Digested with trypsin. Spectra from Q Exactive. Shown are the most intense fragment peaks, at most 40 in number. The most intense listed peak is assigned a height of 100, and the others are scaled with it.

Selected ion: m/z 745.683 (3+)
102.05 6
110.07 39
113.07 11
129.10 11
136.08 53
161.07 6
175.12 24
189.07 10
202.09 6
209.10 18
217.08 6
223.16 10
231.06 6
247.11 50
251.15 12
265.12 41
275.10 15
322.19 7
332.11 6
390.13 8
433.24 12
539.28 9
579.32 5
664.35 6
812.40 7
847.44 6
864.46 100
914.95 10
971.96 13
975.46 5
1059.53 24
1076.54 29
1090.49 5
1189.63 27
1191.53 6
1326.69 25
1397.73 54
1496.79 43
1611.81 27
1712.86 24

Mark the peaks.
y1 (175.12), y4 (579.32), y6 (864.46), y8 (1076.54), y9 (1189.63), y10 (1326.69), y11 (1397.73), y12 (1496.79), y13 (1611.81), y14 (1712.86), y16(2+) (971.96), y6-NH3 (847.44), y8-NH3 (1059.53), b2-H2O (275.10), b3-H2O (390.13), a1 (102.05), a2 (265.12), DT internal (217.08), HL-CO internal (223.16), DD internal (231.06), HL internal (251.15), AHL internal (322.19), DDT internal (332.11), imm. H (110.07), imm. Y (136.08)

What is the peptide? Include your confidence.
EYDDTDVAHLPDERYQLR
Certainty: 99%

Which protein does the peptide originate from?
Cytochrome C oxidase subunit II (cfpA, A0A0B7GZM6, Treponema phagedenis), residues 372 to 389.